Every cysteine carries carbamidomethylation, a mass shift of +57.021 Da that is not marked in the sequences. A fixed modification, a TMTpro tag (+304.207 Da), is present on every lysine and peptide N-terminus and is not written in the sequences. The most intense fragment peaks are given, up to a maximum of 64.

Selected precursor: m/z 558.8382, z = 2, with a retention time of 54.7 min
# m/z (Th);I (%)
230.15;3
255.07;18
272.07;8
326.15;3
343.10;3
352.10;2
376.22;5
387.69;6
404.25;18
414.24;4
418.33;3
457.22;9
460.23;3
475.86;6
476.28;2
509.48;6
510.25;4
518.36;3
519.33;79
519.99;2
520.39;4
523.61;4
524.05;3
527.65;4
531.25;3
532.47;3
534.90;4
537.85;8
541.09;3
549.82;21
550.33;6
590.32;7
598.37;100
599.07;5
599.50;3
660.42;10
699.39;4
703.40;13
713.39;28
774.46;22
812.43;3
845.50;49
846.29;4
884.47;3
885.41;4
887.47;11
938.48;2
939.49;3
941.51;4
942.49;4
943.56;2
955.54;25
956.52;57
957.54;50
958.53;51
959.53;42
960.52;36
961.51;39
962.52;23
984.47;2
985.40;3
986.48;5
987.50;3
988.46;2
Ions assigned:
272.07 → y(2)+ +PR
343.10 → y(3)+ +A
457.22 → y(4)+ +N
699.39 → y(6)+ +IE
418.33 → b(1)+ +L
660.42 → b(3)+ +IE
774.46 → b(4)+ +N
845.50 → b(5)+ +A
255.07 → y(2)-NH3+
326.15 → y(3)-NH3+
549.82 → precursor-H2O++
Candidates, best first:
1. LIENAPR	90%
Chemical formula: C43[13C]7H86N12[15N]2O14
Theoretical neutral mass: 1115.6623 Da
Precursor mass error: -0.4 ppm
Bond coverage: 4 of 6
Order not fixed by the main ion series: I2-E3, P6-R7

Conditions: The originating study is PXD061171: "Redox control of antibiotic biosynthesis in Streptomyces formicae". Sample source (organism): Streptomyces formicae. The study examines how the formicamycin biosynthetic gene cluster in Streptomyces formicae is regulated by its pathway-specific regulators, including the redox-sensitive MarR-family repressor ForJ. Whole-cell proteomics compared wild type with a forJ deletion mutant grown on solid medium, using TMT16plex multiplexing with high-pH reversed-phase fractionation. Recorded for this sample: material: whole-cell biomass; medium: SFM agar; time: 5 days growth. Enzyme used for proteolysis: trypsin. The measurements used Orbitrap Eclipse as the mass spectrometer and CID for fragmentation. MS2 resolution: low (0.5 m/z tolerance).